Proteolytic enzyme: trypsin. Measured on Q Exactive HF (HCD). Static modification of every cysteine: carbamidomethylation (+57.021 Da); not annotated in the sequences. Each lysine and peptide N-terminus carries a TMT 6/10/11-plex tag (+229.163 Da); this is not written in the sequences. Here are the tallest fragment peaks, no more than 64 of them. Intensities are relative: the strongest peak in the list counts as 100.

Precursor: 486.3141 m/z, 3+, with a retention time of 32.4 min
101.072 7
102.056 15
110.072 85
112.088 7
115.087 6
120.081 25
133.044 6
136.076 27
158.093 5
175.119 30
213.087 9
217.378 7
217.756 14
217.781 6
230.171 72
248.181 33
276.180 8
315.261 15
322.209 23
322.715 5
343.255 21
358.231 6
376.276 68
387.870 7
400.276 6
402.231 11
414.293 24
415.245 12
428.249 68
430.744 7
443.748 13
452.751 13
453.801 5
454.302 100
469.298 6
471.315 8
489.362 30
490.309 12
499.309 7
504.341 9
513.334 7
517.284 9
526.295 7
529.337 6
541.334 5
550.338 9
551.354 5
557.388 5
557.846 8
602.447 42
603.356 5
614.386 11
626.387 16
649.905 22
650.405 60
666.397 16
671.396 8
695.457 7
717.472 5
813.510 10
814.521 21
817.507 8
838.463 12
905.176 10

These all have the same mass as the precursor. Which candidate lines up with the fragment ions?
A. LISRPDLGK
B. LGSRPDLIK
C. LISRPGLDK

Candidate B, LGSRPDLIK.

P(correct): 0.99
Peak labels:
  112.088 Imm-R-17
  230.171 tag ion
  315.261 a1
  322.209 b4(2+)
  343.255 b1
  376.276 y1
  400.276 b2
  428.249 b6(2+)
  469.298 b3-18
  489.362 y2
  529.337 y7(2+)
  541.334 b8(2+)
  557.846 y8(2+)
  602.447 y3
  626.387 b4-17
  717.472 y4
  814.521 y5
  838.463 b6-17